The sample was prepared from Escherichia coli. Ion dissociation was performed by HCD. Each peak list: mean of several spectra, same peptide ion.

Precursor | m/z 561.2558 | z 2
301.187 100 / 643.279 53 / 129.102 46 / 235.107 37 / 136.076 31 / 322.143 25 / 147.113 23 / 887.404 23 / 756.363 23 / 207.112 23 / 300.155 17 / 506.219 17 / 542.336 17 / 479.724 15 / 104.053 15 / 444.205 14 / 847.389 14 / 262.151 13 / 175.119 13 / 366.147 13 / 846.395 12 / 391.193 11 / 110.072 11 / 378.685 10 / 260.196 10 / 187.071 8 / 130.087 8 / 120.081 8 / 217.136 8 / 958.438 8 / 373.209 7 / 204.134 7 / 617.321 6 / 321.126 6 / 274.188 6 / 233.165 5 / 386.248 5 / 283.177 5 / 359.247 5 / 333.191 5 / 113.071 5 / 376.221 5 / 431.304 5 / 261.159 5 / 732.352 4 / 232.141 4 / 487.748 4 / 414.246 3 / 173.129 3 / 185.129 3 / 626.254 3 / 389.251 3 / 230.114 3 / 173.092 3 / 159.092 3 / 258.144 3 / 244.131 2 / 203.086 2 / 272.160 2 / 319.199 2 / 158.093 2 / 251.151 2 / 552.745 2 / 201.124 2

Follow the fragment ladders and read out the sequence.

The neutral mass of the precursor (m/z 561.2558, 2+) is 1120.497 Da.

Reading the y ions from the C-terminus, with water plus a proton (19.018) as the start:
y1 175.119: +156.101 = R
y2 262.151: +87.032 = S
y3 391.193: +129.042 = E
y4 506.219: +115.026 = D
y5 643.279: +137.060 = H
y6 756.363: +113.084 = L/I
y7 887.404: +131.041 = M
y8 958.438: +71.034 = A
MH+ minus the last y ion: 163.07 = Y

We read the b series from the N-terminus, starting from a proton (1.007):
b2 235.107: +234.100 = a gap that fits A + Y, or F + S, or H + P (order open)
b3 366.147: +131.040 = M

For the matched peptide, YAMIHDESR, the calculated mass is 1120.497 Da. The ladders do not distinguish L from I.

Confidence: very strong, 99%
What each peak is: {"Imm-M": 104.053, "Imm-H": 110.072, "Imm-Y": 136.076, "y1-17": 158.093, "y1": 175.119, "int. AM": 203.086, "a2": 207.112, "b2": 235.107, "int. IH": 251.151, "y2": 262.151, "y5^2+": 322.143, "b3": 366.147, "y6^2+": 378.685, "y3": 391.193, "y7^2+": 444.205, "y8^2+": 479.724, "y4": 506.219, "parent-17^2+": 552.745, "y5-17": 626.254, "y5": 643.279, "y6": 756.363, "y7": 887.404, "y8": 958.438}